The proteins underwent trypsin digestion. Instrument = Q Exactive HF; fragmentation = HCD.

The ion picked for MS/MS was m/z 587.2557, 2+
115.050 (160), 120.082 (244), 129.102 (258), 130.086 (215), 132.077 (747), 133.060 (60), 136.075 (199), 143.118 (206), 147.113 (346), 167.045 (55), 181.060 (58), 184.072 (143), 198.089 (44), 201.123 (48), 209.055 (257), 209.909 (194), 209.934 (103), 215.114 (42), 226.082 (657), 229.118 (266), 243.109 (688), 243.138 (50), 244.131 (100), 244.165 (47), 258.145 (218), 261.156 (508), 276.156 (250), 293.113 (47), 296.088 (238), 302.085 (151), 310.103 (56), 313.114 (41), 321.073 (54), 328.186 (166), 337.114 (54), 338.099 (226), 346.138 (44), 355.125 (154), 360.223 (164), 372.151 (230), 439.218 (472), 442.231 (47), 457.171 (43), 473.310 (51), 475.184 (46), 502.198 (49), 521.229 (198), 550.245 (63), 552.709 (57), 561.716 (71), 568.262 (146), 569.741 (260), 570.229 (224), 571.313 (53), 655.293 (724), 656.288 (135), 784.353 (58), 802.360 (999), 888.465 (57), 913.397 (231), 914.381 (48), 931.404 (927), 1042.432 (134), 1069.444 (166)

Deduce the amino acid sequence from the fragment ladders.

Precursor: m/z 587.2557; charge: 2+; neutral mass: 1172.497 Da.

From the C-terminus, the y series, with water plus one proton (19.018) as its origin:
y1 147.113: +128.095 = K
y2 276.156: +129.043 = E
y3 439.218: +163.062 = Y
y4 568.262: +129.044 = E
y5 655.293: +87.031 = S
y6 802.360: +147.067 = F
y7 931.404: +129.044 = E
Subtracting the last y ion from MH+: 242.10 = a gap (could be N + Q, in either order)

b series, read from the N-terminus, beginning at a proton (1.007):
b2 243.109: +242.102 = a gap (could be N + Q, in either order)
b3 372.151: +129.042 = E

What the steps support is {242.102}EFSEYEK; they leave the rest open.

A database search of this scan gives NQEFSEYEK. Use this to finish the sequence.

NQ accounts for the 242.102 gap (calc. 242.102).
The peptide's calculated mass is 1172.499 Da.

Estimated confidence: firm, 99%
What each peak is:
ion	m/z
y_1	147.11
y_2	276.16
y_3	439.22
y_4	568.26
y_5	655.29
y_6	802.36
y_7	931.40
b_2	243.11
b_3	372.15
y_1-H2O	129.10
y_1-NH3	130.09
y_2-H2O	258.15
y_4-H2O	550.25
y_6-H2O	784.35
y_7-H2O	913.40
y_7-NH3	914.38
y_8-NH3	1042.43
y_8-H2O++	521.23
b_2-NH3	226.08
b_3-NH3	355.13
a_2	215.11
EY internal	293.11
imm(F)	120.08
imm(Y)	136.08